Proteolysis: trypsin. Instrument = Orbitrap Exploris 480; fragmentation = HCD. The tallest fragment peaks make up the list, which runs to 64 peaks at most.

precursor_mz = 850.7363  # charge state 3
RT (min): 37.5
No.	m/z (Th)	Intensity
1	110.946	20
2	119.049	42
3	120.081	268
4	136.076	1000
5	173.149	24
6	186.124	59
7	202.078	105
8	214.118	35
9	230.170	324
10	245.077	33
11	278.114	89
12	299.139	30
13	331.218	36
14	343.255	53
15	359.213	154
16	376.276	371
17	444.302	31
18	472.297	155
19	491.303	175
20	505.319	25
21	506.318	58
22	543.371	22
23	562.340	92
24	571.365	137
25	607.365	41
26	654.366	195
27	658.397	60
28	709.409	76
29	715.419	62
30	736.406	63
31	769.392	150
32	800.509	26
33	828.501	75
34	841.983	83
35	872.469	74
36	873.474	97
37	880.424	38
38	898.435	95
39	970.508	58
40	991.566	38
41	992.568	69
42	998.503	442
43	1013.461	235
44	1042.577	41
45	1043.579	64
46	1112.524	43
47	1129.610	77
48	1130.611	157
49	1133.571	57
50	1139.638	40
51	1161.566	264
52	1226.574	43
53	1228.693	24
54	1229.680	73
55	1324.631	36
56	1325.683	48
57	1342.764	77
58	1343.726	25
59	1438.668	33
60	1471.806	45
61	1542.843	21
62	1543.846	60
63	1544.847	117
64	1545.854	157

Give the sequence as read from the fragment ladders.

Precursor m/z 850.7363, charge 3+, neutral mass 2549.187 Da.

y ions in order from the C-terminus, measured from water plus a proton (19.018):
y1 376.276: +357.258 = K(+229.16)
y2 491.303: +115.027 = D
y3 654.366: +163.063 = Y
y4 769.392: +115.026 = D
y5 898.435: +129.043 = E
y6 1013.461: +115.026 = D
y7 1112.524: +99.063 = V
y8 1226.574: +114.050 = N
What remains between the final y ion and the whole peptide (MH+)? 1323.62 = an unresolved gap

b series, read from the N-terminus, beginning at a proton (1.007):
b1 343.255: +342.248 = L/I with the terminal +229.16
b2 506.318: +163.063 = Y
b3 607.365: +101.047 = T
b4 736.406: +129.041 = E
b6 998.503: +262.097 = possibly D + F, or M + M
b7 1161.566: +163.063 = Y
b8 1324.631: +163.065 = Y
b9 1438.668: +114.037 = N

These steps get as far as [TMT6plex]-LYTE[262.097 Da]YYNVDEDYDK[TMT6plex], leaving the gaps open. Each L may be isoleucine.

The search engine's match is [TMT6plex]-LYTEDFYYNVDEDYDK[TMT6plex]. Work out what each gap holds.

262.097 = DF (calculated 262.095)
Its calculated mass is 2549.189 Da, and the precursor gives 2549.187.

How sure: high
Peak annotations:
imm. F	120.081
imm. Y	136.076
internal NV-28	186.124
internal NV	214.118
cleaved tag	230.170
internal ED	245.077
internal YN	278.114
b1	343.255
y1	376.276
y2	491.303
b2	506.318
b3	607.365
y3	654.366
b4	736.406
y4	769.392
y5-18	880.424
y5	898.435
a6	970.508
b6	998.503
y6	1013.461
y7	1112.524
a7	1133.571
b7	1161.566
y8	1226.574
b8	1324.631
b9	1438.668